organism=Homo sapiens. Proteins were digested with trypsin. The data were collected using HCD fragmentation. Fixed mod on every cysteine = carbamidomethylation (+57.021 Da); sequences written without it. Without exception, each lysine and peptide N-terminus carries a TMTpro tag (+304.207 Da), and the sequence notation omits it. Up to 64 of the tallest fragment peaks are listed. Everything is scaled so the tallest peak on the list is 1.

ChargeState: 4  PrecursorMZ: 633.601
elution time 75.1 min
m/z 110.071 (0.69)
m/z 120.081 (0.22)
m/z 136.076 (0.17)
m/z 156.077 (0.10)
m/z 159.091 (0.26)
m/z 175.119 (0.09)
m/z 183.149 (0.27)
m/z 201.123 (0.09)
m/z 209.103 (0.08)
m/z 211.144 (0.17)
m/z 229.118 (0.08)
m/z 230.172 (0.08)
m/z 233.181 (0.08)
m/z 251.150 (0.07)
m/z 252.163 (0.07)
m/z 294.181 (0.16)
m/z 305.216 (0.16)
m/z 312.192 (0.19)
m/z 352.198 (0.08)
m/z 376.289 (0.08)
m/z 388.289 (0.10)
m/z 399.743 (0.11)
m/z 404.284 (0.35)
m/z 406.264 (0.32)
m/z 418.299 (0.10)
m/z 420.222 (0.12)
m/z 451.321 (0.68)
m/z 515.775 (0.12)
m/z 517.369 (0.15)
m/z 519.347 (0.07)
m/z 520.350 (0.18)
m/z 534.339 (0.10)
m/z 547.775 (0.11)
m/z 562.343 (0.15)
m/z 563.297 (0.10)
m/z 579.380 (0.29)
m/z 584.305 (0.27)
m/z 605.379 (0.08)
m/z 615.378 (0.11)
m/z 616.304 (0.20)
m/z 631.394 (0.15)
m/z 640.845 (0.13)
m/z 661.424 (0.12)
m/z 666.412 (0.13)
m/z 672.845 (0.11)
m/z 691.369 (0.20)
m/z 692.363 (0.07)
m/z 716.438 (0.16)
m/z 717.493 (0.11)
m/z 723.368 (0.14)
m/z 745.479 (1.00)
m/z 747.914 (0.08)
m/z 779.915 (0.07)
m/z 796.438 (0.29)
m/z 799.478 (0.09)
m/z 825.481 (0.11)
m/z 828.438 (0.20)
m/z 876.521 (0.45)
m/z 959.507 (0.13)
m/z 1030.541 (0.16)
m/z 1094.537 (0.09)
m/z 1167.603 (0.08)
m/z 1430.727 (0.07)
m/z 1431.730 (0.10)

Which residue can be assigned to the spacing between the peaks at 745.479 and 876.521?
The difference is 131.042, which corresponds to methionine (M), residue mass 131.040.

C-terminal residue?
K, lysine.

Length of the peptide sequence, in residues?
16 amino acid residues.

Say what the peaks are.
y1 at 451.321 | y2 at 579.380 | y3 at 716.438 | y6 at 1094.537 | y6 2+ at 547.775 | y7 2+ at 616.304 | y8 2+ at 672.845 | y9 2+ at 723.368 | y10 2+ at 779.915 | y11 2+ at 828.438 | b1 at 404.284 | b2 at 517.369 | b4 at 745.479 | b5 at 876.521 | y4-CH4SO at 799.478 | y5-CH4SO at 959.507 | y6-CH4SO at 1030.541 | y6-CH4SO 2+ at 515.775 | y7-CH4SO at 1167.603 | y7-CH4SO 2+ at 584.305 | y8-CH4SO 2+ at 640.845 | y9-CH4SO 2+ at 691.369 | y10-CH4SO 2+ at 747.914 | y11-CH4SO 2+ at 796.438 | a1 at 376.289 | internal-PL-CO at 183.149 | internal-LD-CO at 201.123 | internal-HA at 209.103 | internal-PL at 211.144 | internal-LD at 229.118 | internal-LH at 251.150 | internal-PLT-H2O at 294.181 | internal-PLT at 312.192 | internal-TLH at 352.198 | imm. H at 110.071 | tag ion at 305.216

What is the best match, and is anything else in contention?
  VLDIMPLTLHACM[Oxidation]HQK (0.99)

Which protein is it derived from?
ATP-dependent RNA helicase DDX24 (DDX24, Q9GZR7), residues 609 to 624.